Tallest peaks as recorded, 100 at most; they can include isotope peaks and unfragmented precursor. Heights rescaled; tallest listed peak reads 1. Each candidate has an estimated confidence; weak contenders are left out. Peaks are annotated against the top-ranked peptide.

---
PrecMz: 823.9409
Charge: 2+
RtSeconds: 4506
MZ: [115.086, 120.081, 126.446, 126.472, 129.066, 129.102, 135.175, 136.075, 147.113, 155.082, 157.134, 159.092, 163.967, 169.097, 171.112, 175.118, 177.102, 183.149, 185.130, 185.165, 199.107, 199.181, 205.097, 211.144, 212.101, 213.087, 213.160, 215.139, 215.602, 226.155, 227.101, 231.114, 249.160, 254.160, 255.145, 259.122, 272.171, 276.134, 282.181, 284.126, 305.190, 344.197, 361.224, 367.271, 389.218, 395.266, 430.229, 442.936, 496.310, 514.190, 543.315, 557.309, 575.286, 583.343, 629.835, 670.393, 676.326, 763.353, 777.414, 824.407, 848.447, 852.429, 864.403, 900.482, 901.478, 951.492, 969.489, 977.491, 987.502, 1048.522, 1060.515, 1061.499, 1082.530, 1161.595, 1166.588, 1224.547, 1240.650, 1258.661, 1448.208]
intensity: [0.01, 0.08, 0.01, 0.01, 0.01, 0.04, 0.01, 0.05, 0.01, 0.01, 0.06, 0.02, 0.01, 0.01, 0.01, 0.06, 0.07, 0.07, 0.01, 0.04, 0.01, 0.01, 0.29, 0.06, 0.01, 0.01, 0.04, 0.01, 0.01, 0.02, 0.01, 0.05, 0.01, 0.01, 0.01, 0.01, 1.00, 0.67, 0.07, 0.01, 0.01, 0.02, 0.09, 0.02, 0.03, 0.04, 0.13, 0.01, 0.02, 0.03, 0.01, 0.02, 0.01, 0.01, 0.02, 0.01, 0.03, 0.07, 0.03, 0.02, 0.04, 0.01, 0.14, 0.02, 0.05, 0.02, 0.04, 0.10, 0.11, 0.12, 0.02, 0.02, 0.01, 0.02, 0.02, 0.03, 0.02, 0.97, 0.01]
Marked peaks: y1 +R at 175.118 | y2 +P at 272.171 | y6 at 676.326 | y7 +S at 763.353 | y8 +T at 864.403 | y9 +L at 977.491 | y10 +A at 1048.522 | y12 +PL at 1258.661 | y12++ at 629.835 | b2 +GF at 205.097 | b3 +A at 276.134 | b4 +I at 389.218 | b7 +PLA at 670.393 | y2-H2O at 254.160 | y2-NH3 at 255.145 | y12-H2O at 1240.650 | a2 at 177.102 | a4 at 361.224 | internal AI-CO at 157.134 | internal IP-CO at 183.149 | internal AI at 185.130 | internal IP at 211.144 | internal DP at 213.087 | internal LT at 215.139 | internal AIP at 282.181 | internal AIPL at 395.266 | internal PLALT at 496.310 | internal PLALTS at 583.343 | Imm-F at 120.081
Putative IDs:
- GFAIPLALTSTSTDPR - very high, 99%
Modifications: none | Protein match: Uncharacterized protein (SMACR_06077, A0A8S8ZRW3) | Species: Sordaria macrospora | Precursor neutral mass: 1645.867 Da | Order not fixed by the main ion series: G1-F2, P5-L6, T11-D14

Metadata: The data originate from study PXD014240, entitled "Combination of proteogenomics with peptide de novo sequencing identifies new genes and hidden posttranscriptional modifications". Species of origin: Sordaria macrospora. Sample conditions: strain: R19027 (wild type); genotype: wild type; genome: PRJNA391581; material: mycelium; time: 7 days; medium: BMM liquid medium; method: trypsin digestion, pH 8. Protease for the digest: trypsin.